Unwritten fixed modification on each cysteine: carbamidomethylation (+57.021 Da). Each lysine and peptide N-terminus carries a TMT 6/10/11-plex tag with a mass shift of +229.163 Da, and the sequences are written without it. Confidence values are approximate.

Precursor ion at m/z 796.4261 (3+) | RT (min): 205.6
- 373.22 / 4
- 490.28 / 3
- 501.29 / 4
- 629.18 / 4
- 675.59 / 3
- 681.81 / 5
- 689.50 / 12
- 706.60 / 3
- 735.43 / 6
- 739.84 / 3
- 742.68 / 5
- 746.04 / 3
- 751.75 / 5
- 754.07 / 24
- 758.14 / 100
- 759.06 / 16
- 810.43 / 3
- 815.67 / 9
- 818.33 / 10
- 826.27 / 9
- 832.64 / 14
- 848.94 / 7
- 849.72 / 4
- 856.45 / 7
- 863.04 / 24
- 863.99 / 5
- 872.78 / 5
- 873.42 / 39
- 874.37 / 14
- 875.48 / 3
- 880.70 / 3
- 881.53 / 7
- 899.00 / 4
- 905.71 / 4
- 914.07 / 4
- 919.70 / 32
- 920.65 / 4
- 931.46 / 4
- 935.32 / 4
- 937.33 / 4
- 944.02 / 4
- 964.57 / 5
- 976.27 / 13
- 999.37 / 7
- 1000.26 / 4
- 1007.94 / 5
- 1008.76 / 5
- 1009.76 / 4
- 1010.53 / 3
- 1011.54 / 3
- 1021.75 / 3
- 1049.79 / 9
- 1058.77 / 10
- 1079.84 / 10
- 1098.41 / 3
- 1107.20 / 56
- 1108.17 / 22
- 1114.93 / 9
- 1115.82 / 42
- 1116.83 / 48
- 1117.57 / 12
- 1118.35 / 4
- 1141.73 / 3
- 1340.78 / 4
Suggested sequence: EMAAQIREVEQSRQEVVR
Confidence: strong, 90%
Competing matches: -
Elemental formula: C96[13C]4H172N31[15N]O33S
Monoisotopic mass: 2386.2590 Da
Explained intensity: 30%
Bond coverage: 5 of 17
Matched peaks: 373.22 -> y_3 | 490.28 -> b_2 | 501.29 -> y_8 2+ | 758.14 -> y_12 2+ or b_11 2+ | 873.42 -> y_7 or b_6 | 914.07 -> y_15 2+ | 1007.94 -> b_15 2+ | 1011.54 -> b_7-H2O | 1107.20 -> b_17 2+

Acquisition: Organism(s): Mus musculus. Enzyme: trypsin. MS instrument: Q Exactive | fragmentation: CID. The fragment scans are low resolution (about ±0.5 m/z).